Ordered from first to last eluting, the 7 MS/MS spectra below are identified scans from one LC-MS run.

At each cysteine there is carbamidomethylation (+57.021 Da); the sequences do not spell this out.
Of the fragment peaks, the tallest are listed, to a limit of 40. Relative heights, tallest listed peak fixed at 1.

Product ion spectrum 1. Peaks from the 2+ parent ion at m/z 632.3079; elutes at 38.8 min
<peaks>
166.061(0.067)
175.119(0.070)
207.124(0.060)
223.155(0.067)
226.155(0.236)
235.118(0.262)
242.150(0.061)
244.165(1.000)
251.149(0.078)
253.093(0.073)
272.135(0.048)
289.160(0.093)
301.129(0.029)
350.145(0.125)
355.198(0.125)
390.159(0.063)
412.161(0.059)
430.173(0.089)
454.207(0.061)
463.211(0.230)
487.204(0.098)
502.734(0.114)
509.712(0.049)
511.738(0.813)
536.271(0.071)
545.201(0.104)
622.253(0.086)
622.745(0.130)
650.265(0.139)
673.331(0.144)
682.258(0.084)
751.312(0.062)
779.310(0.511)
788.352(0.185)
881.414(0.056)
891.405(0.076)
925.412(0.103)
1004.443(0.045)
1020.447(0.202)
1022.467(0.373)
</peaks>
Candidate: AGIPHDHYEPK (firm, 99%)
Matched intensity: 84%; Backbone bonds with an ion: 7 of 10; Order not shown by the fragments: A1-I3, P10-K11
Annotation: 207.124: int PH-CO; 226.155: y2-H2O; 235.118: int PH; 242.150: b3; 244.165: y2; 253.093: int HD; 301.129: int HY; 350.145: int PHD; 355.198: y3-H2O; 412.161: int HYE-H2O; 430.173: int HYE; 454.207: y7-H2O^2+; 463.211: y7^2+; 487.204: int PHDH; 502.734: y8-H2O^2+; 511.738: y8^2+; 536.271: y4; 545.201: int DHYE; 650.265: int PHDHY; 673.331: y5; 779.310: int PHDHYE; 788.352: y6; 891.405: b8; 925.412: y7; 1020.447: b9; 1022.467: y8

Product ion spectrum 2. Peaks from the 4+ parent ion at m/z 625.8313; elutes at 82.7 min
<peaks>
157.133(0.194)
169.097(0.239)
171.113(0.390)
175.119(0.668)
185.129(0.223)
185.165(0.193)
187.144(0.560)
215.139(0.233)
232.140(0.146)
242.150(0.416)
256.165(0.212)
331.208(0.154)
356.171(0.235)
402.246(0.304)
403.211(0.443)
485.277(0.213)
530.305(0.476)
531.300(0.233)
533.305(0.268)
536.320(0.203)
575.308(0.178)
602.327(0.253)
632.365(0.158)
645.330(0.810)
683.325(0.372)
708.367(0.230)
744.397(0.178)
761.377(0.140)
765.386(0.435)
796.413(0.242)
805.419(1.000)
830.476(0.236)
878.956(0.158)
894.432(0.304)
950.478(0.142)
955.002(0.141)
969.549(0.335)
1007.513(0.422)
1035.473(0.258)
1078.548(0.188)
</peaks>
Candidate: AALAAGHPVKLDHVDNFVDGAAVGR (good, 90%)
Matched intensity: 42%; Backbone bonds with an ion: 10 of 24; Order not shown by the fragments: A1-L3, A4-H7, P8-N16, G20-A21
Annotation: 175.119: y1; 232.140: y2; 242.150: int AAV; 256.165: b3; 331.208: y3; 402.246: y4; 530.305: y6; 645.330: y7; 744.397: y8; 796.413: b16-H2O^2+; 805.419: b16^2+; 878.956: b17^2+; 955.002: y18^2+; 1078.548: y21-H2O^2+
Probably co-isolated: AFHVGGNIATTPGDVVYR, 3+, precursor 625.32. Ions: 356.171: b3; 536.320: y4; 683.325: b7; 708.367: y6; 1007.513: y9

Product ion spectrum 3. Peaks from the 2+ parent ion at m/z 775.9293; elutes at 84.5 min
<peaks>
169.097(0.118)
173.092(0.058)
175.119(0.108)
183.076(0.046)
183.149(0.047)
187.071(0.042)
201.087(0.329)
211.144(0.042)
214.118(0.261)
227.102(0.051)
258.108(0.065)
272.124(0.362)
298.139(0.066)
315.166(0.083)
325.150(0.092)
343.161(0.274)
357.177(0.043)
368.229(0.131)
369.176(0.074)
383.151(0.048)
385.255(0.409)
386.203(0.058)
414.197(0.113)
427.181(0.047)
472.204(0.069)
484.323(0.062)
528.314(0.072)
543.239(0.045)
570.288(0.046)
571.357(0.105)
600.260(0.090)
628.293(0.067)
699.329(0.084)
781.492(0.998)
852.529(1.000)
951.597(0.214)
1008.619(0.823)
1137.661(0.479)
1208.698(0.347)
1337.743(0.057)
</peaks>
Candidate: AAAEAEGVAPISVPIR (firm, 99%)
Matched intensity: 93%; Backbone bonds with an ion: 11 of 15; Order not shown by the fragments: P10-I11, P14-I15
Annotation: 169.097: int AP; 173.092: int AE-CO; 175.119: y1; 183.076: int AE-H2O; 183.149: int PI-CO; 187.071: int EG; 201.087: int AE; 211.144: int PI; 214.118: b3; 258.108: int AEG; 272.124: int AAE; 315.166: a4; 325.150: b4-H2O; 343.161: b4; 357.177: int AEGV; 368.229: y3-NH3; 385.255: y3; 386.203: a5; 414.197: b5; 484.323: y4; 543.239: b6; 571.357: y5; 600.260: b7; 699.329: b8; 781.492: y7; 852.529: y8; 951.597: y9; 1008.619: y10; 1137.661: y11; 1208.698: y12; 1337.743: y13

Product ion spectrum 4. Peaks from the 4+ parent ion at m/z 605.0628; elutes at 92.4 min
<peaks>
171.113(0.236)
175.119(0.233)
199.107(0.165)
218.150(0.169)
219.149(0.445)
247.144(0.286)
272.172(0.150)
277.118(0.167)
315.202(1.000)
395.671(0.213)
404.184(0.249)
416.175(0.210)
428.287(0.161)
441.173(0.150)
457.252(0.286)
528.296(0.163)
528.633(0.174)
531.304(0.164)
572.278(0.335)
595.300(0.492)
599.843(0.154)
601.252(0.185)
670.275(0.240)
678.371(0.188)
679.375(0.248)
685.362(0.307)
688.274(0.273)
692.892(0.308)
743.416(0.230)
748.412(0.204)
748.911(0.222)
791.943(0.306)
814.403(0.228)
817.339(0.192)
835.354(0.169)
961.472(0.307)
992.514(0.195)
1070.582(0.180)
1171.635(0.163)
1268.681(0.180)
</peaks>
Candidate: MFHGQSFPTSVDETGRLVLPAK (good, 90%)
Matched intensity: 37%; Backbone bonds with an ion: 9 of 21; Order not shown by the fragments: M1-H3, G4-Q5, S6-F7, S10-V11, D12-V18, A21-K22
Annotation: 218.150: y2; 315.202: y3; 416.175: b3; 428.287: y4; 528.296: y15^3+; 528.633: y15^3+ isotope; 599.843: y11^2+; 601.252: b5; 670.275: b6-H2O; 692.892: y13^2+; 743.416: y14^2+; 791.943: y15^2+; 817.339: b7-H2O; 835.354: b7

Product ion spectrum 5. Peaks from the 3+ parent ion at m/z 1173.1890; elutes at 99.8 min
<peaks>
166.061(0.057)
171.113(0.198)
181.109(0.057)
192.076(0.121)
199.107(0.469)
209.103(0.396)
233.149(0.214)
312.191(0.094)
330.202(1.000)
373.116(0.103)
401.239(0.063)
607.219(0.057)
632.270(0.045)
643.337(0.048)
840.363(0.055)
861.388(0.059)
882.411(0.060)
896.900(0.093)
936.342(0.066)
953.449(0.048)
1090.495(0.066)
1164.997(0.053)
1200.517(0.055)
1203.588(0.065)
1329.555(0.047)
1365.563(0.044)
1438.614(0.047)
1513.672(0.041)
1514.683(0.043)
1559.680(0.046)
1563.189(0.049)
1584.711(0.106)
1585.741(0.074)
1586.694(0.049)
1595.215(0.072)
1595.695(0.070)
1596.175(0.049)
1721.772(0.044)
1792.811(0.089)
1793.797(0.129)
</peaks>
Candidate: AHPFTGNDLHLNM[+15.9949]QEAPCDYASGNAFQGGAPTI (good, 90%)
Matched intensity: 72%; Backbone bonds with an ion: 11 of 32; Order not shown by the fragments: A1-H2, P3-D8, N12-E15, P17-F26, Q27-G29, T32-I33
Annotation: 171.113: int PT-CO; 181.109: a2; 199.107: int PT; 209.103: b2; 233.149: y2; 312.191: y3-H2O; 330.202: y3; 373.116: int PCD; 401.239: y4; 607.219: int PCDYA; 632.270: int PFTGND; 643.337: y7; 840.363: b8; 861.388: b15^2+; 896.900: b16^2+; 953.449: b9; 1090.495: b10; 1203.588: b11; 1721.772: b15; 1792.811: b16

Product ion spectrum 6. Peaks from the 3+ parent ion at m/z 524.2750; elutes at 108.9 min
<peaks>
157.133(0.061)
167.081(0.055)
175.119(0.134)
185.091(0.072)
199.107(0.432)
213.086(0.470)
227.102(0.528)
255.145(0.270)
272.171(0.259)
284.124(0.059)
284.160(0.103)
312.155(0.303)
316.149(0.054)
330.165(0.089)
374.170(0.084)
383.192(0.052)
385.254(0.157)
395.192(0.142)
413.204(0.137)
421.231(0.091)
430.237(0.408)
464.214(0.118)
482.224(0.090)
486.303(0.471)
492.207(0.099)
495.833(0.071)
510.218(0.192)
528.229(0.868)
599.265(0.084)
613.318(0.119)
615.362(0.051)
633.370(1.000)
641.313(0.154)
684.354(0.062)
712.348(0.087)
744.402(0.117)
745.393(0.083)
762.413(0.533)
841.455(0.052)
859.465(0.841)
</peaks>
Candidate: PDVTDIAPEFTLPR (firm, 99%)
Matched intensity: 92%; Backbone bonds with an ion: 12 of 13; Order not shown by the fragments: P1-D2
Annotation: 175.119: y1; 185.091: a2; 199.107: int PE-CO; 213.086: b2; 227.102: int PE; 255.145: y2-NH3; 272.171: y2; 284.160: a3; 312.155: b3; 316.149: int DVT; 330.165: int TDI; 374.170: int PEF; 385.254: y3; 395.192: b4-H2O; 413.204: b4; 421.231: y7-H2O^2+; 430.237: y7^2+; 486.303: y4; 510.218: b5-H2O; 528.229: b5; 613.318: a6; 615.362: y5-H2O; 633.370: y5; 641.313: b6; 684.354: a7; 712.348: b7; 744.402: y6-H2O; 745.393: y6-NH3; 762.413: y6; 841.455: y7-H2O; 859.465: y7

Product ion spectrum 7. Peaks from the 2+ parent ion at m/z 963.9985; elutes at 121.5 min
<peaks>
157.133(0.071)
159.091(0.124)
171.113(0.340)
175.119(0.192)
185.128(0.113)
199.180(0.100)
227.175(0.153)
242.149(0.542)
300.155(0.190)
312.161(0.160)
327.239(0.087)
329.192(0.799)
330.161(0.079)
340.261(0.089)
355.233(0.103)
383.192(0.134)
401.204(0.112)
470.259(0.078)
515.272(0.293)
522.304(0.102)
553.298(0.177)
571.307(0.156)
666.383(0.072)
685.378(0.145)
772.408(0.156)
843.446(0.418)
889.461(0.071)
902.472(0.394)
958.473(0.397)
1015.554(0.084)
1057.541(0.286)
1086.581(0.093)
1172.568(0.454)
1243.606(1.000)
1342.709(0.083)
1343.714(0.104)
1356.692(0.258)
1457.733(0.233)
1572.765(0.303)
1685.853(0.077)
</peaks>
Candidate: AVALDTIADVDASGLWPGR (firm, 99%)
Matched intensity: 81%; Backbone bonds with an ion: 15 of 18; Order not shown by the fragments: A1-V2, G14-L15, P17-G18
Annotation: 157.133: int AL-CO; 159.091: W immonium; 171.113: b2; 175.119: y1; 185.128: int AL; 242.149: b3; 300.155: int ALD; 327.239: a4; 329.192: y3; 355.233: b4; 401.204: int ALDT; 470.259: b5; 515.272: y4; 553.298: b6-H2O; 571.307: b6; 666.383: b7-H2O; 685.378: y6; 772.408: y7; 843.446: y8; 958.473: y9; 1057.541: y10; 1172.568: y11; 1243.606: y12; 1356.692: y13; 1457.733: y14; 1572.765: y15; 1685.853: y16
Probably co-isolated: LILLEGAQAIPAPDFVTR, 2+, precursor 962.55. Ions: 227.175: b2; 340.261: b3; 522.304: y4; 902.472: y8; 1015.554: y9; 1342.709: y13

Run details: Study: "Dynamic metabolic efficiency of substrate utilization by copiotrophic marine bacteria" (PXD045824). The study covers Alteromonas macleodii and Ruegeria pomeroyi DSS-3. Experimental condition: strain: DSS-3; material: cells; medium: acetate. Digestion was done with trypsin. Acquired on Orbitrap Fusion.